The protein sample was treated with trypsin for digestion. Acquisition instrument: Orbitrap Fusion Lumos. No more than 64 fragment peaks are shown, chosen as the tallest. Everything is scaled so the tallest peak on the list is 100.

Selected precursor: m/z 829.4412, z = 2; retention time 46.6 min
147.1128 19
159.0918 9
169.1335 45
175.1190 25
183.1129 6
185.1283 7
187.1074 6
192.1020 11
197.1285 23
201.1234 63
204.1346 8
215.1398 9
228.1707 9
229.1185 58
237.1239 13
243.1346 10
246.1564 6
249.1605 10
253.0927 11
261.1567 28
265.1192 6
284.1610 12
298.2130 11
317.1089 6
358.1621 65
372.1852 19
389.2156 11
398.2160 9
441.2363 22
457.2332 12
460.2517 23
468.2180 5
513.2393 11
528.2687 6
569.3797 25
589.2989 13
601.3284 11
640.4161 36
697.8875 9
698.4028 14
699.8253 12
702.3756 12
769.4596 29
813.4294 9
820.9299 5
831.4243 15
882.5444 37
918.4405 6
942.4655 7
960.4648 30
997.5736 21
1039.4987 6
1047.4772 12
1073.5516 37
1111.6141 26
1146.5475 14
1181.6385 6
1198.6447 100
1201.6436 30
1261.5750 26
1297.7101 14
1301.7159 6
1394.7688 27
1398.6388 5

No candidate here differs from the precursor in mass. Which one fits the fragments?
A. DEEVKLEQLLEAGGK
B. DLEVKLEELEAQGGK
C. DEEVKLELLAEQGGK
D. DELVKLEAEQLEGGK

Choose B, DLEVKLEELEAQGGK.

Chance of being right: 0.99
Explained peaks: 147.1128: y1, 187.1074: y2-NH3, 201.1234: a2, 204.1346: y2, 215.1398: int LE-CO, 228.1707: int VK, 229.1185: b2, 243.1346: int LE, 261.1567: y3, 358.1621: b3, 372.1852: y4-NH3, 389.2156: y4, 457.2332: b4, 460.2517: y5, 528.2687: y10-H2O++, 589.2989: y6, 601.3284: y11++, 698.4028: b6, 702.3756: y7, 820.9299: prec-NH3++, 831.4243: y8, 942.4655: y9-H2O, 960.4648: y9, 1073.5516: y10, 1201.6436: y11
Looks chimeric with: FLHDVEDEEAWIR (2+, m/z 829.90): 175.1190: y1, 918.4405: y7, 1047.4772: y8, 1146.5475: y9, 1261.5750: y10, 1398.6388: y11